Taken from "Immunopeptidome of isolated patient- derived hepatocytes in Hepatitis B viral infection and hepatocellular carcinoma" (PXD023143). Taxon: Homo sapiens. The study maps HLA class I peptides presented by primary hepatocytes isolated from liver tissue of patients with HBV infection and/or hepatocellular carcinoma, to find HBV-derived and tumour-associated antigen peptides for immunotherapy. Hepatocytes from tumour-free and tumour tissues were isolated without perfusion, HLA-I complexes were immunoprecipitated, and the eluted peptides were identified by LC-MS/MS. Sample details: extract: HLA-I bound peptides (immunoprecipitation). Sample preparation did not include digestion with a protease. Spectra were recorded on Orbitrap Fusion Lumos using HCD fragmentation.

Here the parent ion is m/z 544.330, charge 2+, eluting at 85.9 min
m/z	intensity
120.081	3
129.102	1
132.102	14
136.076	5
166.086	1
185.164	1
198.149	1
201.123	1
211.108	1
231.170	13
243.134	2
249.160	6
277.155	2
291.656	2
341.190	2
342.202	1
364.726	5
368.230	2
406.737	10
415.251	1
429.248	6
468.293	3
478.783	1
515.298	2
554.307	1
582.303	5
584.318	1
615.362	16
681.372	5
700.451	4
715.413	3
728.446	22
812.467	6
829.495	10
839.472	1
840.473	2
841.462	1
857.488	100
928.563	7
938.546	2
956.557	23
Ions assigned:
132.10,y1 +I
231.17,y2 +V
468.29,b4
615.36,b5 +F
728.45,b6 +L
364.73,b6^2
857.49,b7 +E
429.25,b7^2
956.56,b8 +V
478.78,b8^2
342.20,y3-18
839.47,b7-18
938.55,b8-18
700.45,a6
829.50,a7
928.56,a8
243.13,int. LE
120.08,F immonium
Candidates: {"RPTLFLEVI": "99%"}
Modifications: none
Monoisotopic mass: 1086.6437 Da
Backbone bonds with an ion: 5 of 8
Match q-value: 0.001
Protein match: 4-hydroxyphenylpyruvate dioxygenase (HPD, P32754)
Taxon: Homo sapiens
Likely also present: IYPSIFHVL, 2+, precursor 544.81. Ions: b2 277.16, y3 368.23, y4 515.30, y6 715.41, y7 812.47